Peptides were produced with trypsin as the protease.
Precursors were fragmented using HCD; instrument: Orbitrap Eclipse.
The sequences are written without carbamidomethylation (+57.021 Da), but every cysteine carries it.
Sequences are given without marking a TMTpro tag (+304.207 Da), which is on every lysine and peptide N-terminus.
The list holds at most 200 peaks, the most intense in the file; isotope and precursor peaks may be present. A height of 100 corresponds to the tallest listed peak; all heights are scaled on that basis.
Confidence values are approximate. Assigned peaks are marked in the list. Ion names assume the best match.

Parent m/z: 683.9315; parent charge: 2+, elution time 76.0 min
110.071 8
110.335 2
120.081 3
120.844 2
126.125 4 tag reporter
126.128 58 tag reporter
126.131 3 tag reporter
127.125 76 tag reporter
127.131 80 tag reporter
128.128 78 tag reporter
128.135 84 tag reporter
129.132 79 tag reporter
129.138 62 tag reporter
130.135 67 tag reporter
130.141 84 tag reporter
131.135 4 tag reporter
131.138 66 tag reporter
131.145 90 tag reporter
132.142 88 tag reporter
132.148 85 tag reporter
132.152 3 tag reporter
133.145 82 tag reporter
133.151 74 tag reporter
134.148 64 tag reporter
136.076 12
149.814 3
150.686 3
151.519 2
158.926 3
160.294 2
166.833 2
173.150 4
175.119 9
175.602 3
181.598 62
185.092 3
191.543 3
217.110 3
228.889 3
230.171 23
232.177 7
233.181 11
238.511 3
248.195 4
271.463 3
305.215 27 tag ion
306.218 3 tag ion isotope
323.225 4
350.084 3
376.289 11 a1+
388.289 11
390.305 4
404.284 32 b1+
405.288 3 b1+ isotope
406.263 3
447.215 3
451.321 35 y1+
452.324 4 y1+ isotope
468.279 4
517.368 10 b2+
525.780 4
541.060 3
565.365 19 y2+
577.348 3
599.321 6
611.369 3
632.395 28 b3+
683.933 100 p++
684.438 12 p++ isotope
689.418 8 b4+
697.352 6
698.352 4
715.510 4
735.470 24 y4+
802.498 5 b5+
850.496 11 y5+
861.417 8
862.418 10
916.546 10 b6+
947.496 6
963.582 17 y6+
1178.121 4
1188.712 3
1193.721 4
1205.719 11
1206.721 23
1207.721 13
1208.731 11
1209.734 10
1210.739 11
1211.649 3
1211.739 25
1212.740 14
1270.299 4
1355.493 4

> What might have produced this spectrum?
VLDGLNK [0.99]

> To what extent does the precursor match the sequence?
+0.5 ppm, based on a calculated m/z of 683.9311.

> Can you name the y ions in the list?
y1, y2, y4, y5 and y6.

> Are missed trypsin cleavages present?
It has none.